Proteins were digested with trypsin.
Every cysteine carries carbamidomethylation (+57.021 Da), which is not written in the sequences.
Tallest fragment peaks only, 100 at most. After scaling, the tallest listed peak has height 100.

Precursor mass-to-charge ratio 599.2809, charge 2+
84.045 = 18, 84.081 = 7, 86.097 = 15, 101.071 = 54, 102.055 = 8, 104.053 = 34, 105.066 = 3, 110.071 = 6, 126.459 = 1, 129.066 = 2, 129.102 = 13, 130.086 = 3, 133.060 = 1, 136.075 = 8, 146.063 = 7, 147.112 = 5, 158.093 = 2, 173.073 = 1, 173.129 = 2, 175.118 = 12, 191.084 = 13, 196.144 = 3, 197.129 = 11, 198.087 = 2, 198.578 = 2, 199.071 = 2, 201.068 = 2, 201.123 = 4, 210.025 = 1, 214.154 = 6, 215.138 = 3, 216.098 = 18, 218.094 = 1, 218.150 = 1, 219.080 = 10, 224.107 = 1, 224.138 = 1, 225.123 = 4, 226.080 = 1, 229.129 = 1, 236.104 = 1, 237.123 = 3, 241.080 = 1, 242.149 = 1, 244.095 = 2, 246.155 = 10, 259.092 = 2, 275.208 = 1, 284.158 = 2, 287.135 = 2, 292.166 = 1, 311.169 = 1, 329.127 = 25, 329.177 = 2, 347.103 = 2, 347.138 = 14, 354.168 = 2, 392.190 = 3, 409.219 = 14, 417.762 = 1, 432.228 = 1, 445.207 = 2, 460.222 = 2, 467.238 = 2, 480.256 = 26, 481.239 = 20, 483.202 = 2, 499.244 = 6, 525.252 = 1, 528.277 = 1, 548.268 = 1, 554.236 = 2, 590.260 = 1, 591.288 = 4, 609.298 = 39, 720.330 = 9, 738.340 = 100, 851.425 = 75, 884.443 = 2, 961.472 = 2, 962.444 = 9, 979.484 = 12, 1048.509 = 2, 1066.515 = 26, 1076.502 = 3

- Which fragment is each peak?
  y_1 +R 175.12
y_2 +A 246.16
y_3 +Y 409.22
y_4 +A 480.26
y_5 +E 609.30
y_6 +E 738.34
y_7 +I 851.43
y_8 +Q 979.48
y_9 +S 1066.52
b_2 +MS 219.08
b_3 +Q 347.14
b_4 +I 460.22
y_1-NH3 158.09
y_2-NH3 229.13
y_3-NH3 392.19
y_5-H2O 591.29
y_6-H2O 720.33
y_8-H2O 961.47
y_8-H2O^2 481.24
y_9-H2O 1048.51
y_9-NH3^2 525.25
b_2-H2O 201.07
b_3-H2O 329.13
a_2 191.08
a_4 432.23
int SQ-H2O 198.09
int QI-CO 214.15
int SQ 216.10
int EE-H2O 241.08
int QI 242.15
int EE 259.09
imm. E-H2O 84.05
imm. L/I 86.10
imm. Q 101.07
imm. E 102.06
imm. M 104.05
imm. Y 136.08

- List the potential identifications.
  MSQIEEAYAR - 99%

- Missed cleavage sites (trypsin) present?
  No missed cleavages.

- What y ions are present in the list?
  y1, y2, y3, y4, y5, y6, y7, y8 and y9.

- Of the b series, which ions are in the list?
  b2, b3 and b4.

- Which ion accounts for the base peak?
  That's y_6 at m/z 738.340, in other words the last 6 residues (EEAYAR), charge 1+.